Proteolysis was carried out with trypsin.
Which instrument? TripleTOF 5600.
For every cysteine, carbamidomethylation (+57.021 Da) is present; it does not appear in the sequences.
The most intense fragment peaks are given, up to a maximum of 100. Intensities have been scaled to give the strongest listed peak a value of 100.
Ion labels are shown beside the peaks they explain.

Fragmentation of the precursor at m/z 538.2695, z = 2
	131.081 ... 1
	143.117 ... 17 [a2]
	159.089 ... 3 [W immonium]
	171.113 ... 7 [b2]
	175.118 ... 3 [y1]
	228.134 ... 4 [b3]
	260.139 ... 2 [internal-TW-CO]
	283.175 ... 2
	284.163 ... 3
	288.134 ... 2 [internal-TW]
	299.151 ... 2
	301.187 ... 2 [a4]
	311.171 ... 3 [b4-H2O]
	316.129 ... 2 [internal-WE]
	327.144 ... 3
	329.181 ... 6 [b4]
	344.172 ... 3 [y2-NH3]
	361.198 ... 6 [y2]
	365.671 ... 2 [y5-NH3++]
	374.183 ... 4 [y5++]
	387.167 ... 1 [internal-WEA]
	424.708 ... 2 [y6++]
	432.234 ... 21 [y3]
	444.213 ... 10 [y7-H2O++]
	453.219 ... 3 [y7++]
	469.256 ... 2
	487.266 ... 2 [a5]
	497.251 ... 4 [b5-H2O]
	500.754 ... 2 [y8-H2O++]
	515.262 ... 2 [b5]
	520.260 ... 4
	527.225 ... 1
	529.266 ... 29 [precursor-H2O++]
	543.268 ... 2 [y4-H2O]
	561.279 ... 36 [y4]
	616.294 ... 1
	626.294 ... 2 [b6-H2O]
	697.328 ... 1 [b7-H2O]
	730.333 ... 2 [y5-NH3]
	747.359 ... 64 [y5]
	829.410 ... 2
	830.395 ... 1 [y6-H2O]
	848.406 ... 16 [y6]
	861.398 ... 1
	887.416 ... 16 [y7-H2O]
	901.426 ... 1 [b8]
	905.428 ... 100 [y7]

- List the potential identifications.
  1) GLGTWEAWR (prob. 99%)

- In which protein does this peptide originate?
  Sperm acrosome membrane-associated protein 3 (A0A8D0SHU0), residues 154 to 162; it is shared, with other genes numbering 4.